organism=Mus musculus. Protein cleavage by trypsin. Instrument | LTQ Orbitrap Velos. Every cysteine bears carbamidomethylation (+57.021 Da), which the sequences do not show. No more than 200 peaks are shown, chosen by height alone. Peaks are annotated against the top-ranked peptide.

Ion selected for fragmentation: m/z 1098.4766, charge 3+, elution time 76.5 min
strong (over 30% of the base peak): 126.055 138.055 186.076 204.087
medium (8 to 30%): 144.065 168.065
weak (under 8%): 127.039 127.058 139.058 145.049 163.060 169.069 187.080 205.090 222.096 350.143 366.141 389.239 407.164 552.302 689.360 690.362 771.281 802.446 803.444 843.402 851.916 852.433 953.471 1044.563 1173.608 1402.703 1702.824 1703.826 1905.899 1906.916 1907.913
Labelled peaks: 389.239: y3, 552.302: y4, 689.360: y5, 802.446: y6, 1044.563: y8, 1173.608: y9, 1402.703: y11, 771.281: b7-NH3, 138.055: oxonium HexNAc fragment, 144.065: oxonium HexNAc fragment, 168.065: oxonium HexNAc-2H2O, 186.076: oxonium HexNAc-H2O, 204.087: oxonium HexNAc, 366.141: oxonium HexHexNAc, 851.916: Y0^2, 953.471: Y1^2, 1702.824: Y0, 1905.899: Y1, 139.058: oxonium HexNAc fragment 13C, 169.069: oxonium HexNAc-2H2O 13C, 187.080: oxonium HexNAc-H2O 13C, 205.090: oxonium HexNAc 13C, 690.362: y5 13C, 803.444: y6 13C, 1703.826: Y0 13C, 1906.916: Y1 13C, 1907.913: Y1 13C2
Peptide: DNATQEEILHYLEK carrying about 1591 Da of N-glycan of unsettled composition (0.90)